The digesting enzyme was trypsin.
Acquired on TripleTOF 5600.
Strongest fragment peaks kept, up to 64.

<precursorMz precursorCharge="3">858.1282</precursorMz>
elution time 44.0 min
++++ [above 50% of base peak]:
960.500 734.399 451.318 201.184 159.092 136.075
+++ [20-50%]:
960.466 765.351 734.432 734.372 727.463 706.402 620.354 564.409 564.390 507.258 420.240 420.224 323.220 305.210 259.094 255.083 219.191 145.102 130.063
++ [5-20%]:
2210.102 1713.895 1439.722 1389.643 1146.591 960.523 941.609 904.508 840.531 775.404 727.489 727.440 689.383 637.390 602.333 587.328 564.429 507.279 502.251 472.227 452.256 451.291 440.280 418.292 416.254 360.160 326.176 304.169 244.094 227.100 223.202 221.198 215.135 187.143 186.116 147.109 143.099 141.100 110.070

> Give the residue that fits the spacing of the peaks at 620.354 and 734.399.
For a gap of 114.045, the match is asparagine (N), with residue mass 114.043.

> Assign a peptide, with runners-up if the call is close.
[iTRAQ8plex]-DSLNPEWNEELTLYIK[iTRAQ8plex]
How sure: 0.99

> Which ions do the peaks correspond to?
734.399 [b4], 451.318 [y1], 159.092 [W immonium], 136.075 [Y immonium], 960.500 [b6], 420.240 [b1], 305.210 [tag ion], 564.409 [y2], 727.463 [y3], 620.354 [b3], 706.402 [a4], 507.279 [b2], 941.609 [y5], 1389.643 [b9], 1146.591 [b7], 602.333 [b3-H2O]

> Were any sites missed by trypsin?
Missed sites: 0.

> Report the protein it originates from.
C2 domain-containing protein (Ahy_A04g020162, A0A445DHA9), residues 46 to 61 (not unique: other genes encoding it, 1).

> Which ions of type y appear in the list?
y1, y2, y3 and y5.